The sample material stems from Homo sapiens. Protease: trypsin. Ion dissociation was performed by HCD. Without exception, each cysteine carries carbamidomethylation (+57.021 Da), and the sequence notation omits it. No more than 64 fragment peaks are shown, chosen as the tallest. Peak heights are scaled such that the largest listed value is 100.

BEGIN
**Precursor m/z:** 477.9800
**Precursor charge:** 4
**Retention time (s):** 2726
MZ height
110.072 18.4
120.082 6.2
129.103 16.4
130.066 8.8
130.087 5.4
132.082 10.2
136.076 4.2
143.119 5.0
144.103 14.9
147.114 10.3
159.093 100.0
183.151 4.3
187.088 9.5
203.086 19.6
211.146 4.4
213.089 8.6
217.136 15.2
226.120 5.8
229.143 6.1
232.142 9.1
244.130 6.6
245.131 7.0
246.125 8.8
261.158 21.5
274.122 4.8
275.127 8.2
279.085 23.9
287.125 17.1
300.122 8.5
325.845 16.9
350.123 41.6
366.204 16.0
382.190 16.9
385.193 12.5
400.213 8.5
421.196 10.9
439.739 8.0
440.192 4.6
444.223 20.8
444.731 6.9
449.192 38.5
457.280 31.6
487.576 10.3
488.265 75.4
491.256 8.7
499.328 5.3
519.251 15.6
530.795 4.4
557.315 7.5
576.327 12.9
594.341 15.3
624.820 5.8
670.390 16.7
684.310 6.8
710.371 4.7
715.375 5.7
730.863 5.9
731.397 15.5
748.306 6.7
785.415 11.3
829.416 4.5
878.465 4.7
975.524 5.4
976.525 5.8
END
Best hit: M(ox)MAVPDSWPFHHPVNK - 80%; MM(ox)AVPDSWPFHHPVNK - 20%
Neutral mass: 1907.891 Da
Fragment matches, taking the likeliest candidate: immonium H (110.072), immonium F (120.082), y1-H2O (129.103), y1-NH3 (130.087), y1 (147.114), immonium W (159.093), int MA (203.086), int PD (213.089), int PF-CO (217.136), y4(2+) (229.143), y2-NH3 (244.130), int PF (245.131), int SW-CO (246.125), y2 (261.158), int SW (274.122), int HH (275.127), b2 (279.085), int PDS (300.122), y8(3+) (325.845), b3 (350.123), y6(2+) (366.204), int PFH (382.190), b4-CH4SO (385.193), a4 (421.196), y7(2+) (439.739), b4 (449.192), y4 (457.280), y12(3+) (487.576), y8(2+) (488.265), int PFHH (519.251), y5 (594.341), y10(2+) (624.820), b7-CH4SO (684.310), int PFHHPV (715.375), y12(2+) (730.863), y6 (731.397), b7 (748.306), y7 (878.465), y8 (975.524), y8 iso1 (976.525)